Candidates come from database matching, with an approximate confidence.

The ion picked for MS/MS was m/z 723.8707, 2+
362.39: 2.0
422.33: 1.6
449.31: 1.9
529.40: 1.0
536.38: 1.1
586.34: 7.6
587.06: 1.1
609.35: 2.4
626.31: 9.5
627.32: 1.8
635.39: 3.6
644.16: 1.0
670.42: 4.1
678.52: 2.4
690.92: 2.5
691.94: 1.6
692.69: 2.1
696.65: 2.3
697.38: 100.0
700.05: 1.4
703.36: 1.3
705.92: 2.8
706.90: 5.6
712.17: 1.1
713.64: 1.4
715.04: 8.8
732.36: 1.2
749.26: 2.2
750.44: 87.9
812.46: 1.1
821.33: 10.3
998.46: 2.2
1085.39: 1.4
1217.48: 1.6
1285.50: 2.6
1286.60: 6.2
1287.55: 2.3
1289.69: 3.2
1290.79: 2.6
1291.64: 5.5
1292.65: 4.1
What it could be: {"[+304.2071]-GSSVDAPPRPC[+57.0215]": "confident, 99%"}
Chemical formula: C54[13C]7H100N16[15N]2O20S | Monoisotopic mass: 1445.7258 Da | Precursor error: +0.8 ppm | Matched intensity: 77% | Protein match: Extended synaptotagmin-1 (ESYT1, Q9BSJ8) | Protein positions: 625-635 | Protein's organism: Homo sapiens | Precursor neutral mass: 1445.727 Da | Specificity: one end was not made by the enzyme
Peak labels:
ion	m/z
b2	449.31
b9++	586.34
y5-NH3	609.35
y5	626.31
y5 isotope	627.32
b4	635.39
y6	697.38
precursor-H2O++	715.04
b5-H2O	732.36
b5	750.44
b6	821.33
y9	998.46

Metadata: Source organism: Homo sapiens. Sample details: material: cultured cells; health: pancreatic ductal adenocarcinoma (KRAS mutant); extract: total peptides (global proteome); multiplexed conditions: SCH772984 1 uM vs vehicle (DMSO), 1 h and 24 h; fraction: 8. Digestion protease: trypsin. The instrument in this experiment was Orbitrap Fusion Lumos; ions were fragmented by CID. MS2 resolution: low (0.5 m/z tolerance).